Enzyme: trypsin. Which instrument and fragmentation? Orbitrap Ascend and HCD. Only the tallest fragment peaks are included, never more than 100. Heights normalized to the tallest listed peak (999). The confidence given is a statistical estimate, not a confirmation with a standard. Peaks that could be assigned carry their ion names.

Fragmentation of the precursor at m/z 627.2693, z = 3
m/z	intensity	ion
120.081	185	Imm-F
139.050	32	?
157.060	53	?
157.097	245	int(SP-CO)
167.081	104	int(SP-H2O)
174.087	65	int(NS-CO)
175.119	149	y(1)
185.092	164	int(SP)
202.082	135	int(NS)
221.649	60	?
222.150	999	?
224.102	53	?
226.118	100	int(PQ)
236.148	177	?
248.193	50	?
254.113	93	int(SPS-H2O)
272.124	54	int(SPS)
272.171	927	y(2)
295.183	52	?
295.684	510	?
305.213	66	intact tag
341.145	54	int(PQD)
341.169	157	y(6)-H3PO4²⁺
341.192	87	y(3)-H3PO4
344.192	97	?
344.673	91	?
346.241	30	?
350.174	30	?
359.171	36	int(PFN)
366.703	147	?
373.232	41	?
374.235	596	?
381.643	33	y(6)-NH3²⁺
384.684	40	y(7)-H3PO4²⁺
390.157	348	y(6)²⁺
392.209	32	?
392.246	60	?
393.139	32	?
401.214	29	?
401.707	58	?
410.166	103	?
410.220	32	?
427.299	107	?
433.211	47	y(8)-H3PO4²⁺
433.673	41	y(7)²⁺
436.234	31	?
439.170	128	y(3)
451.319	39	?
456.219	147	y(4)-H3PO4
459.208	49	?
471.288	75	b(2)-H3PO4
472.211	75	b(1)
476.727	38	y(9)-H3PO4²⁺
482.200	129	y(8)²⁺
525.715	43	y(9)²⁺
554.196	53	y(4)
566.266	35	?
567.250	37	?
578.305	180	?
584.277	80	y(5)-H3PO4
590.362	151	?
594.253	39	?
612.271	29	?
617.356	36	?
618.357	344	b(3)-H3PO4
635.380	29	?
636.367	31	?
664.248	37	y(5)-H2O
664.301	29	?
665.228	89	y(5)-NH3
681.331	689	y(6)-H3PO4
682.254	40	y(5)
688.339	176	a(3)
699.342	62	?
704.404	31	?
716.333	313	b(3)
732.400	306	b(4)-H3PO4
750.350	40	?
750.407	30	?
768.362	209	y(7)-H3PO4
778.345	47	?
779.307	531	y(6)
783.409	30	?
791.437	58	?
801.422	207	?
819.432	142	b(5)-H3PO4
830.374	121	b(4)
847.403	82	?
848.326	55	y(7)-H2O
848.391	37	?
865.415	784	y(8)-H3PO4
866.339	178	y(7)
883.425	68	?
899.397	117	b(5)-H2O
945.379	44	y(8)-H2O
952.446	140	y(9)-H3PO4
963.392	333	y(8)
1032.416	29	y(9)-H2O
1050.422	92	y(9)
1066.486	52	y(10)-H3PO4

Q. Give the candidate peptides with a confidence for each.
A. (+304.21)-S(+79.97)PFNSPSPQDS(+79.97)PR
Certainty: 99%

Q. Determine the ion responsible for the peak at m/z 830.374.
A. The m/z 830.374 peak is b(4), meaning the first 4 residues (SPFN), charge 1+.